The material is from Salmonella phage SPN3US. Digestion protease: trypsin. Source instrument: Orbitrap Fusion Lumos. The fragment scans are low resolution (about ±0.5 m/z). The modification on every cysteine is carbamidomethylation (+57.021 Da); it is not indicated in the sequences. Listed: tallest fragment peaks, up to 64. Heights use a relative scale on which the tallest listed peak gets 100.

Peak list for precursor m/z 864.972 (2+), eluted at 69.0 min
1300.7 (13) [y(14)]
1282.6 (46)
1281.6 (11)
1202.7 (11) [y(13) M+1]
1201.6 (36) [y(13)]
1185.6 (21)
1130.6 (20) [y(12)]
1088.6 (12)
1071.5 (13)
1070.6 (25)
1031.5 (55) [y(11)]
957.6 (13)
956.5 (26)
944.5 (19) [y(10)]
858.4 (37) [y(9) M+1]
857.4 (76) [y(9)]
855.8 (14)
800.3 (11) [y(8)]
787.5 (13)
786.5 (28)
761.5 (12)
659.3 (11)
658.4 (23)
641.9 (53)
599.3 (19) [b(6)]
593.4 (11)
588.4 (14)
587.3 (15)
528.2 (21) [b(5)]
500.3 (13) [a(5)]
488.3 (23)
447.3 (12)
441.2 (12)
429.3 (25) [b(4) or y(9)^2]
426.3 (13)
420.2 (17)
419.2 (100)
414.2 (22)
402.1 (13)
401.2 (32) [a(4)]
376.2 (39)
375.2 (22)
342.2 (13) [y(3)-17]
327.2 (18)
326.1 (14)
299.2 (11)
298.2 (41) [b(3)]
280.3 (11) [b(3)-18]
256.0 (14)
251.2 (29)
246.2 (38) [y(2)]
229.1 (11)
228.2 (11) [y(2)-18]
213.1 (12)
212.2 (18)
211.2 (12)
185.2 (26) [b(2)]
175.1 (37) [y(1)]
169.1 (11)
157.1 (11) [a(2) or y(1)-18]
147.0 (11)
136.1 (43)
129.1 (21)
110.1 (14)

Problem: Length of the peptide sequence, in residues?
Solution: Peptide length = 18 residues.

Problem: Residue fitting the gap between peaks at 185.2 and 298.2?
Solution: Subtraction gives 113.0, which matches the residue mass of leucine or isoleucine (L/I) (113.1).

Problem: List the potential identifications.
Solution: SPLMVAVSSGGTSPVLAR (confidence 0.99)

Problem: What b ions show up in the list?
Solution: b2, b3, b5 and b6.

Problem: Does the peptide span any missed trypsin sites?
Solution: Count: 0.